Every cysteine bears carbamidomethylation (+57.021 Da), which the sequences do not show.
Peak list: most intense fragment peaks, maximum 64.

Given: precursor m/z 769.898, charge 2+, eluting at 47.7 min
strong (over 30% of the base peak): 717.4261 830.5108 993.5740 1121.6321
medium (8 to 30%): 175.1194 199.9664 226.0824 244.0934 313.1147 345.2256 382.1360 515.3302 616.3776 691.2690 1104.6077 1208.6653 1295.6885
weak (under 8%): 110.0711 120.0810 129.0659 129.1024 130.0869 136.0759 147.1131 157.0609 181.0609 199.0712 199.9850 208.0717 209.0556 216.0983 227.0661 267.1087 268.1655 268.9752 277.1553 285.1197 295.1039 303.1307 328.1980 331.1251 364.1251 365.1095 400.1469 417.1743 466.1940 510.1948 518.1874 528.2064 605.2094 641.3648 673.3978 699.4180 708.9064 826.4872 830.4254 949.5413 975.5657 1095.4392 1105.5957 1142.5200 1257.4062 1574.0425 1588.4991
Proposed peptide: ENSSQYITTGIGIR - 99%
Theoretical neutral mass: 1537.7736 Da
Intensity explained: 81%
Backbone bonds with an ion: 10 of 13
Neutral mass: 1537.781 Da
Stretches of unproven order: E1-N2, G10-I11, G12-I13
Fragment assignments:
  175.1194 y1 +R
  345.2256 y3 +GI
  515.3302 y5 +GI
  616.3776 y6 +T
  717.4261 y7 +T
  830.5108 y8 +I
  993.5740 y9 +Y
  1121.6321 y10 +Q
  1208.6653 y11 +S
  1295.6885 y12 +S
  244.0934 b2 +EN
  331.1251 b3 +S
  328.1980 y3-17
  699.4180 y7-18
  975.5657 y9-18
  1104.6077 y10-17
  226.0824 b2-18
  227.0661 b2-17
  313.1147 b3-18
  400.1469 b4-18
  528.2064 b5-18
  691.2690 b6-18
  216.0983 a2
  303.1307 a3
  277.1553 internal YI
  417.1743 internal NSSQ
  466.1940 internal SSQY
  136.0759 immonium Y

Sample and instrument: Conditions of this sample: organism: Treponema phagedenis; material: cell pellet. The proteins underwent trypsin digestion. Measured on Q Exactive.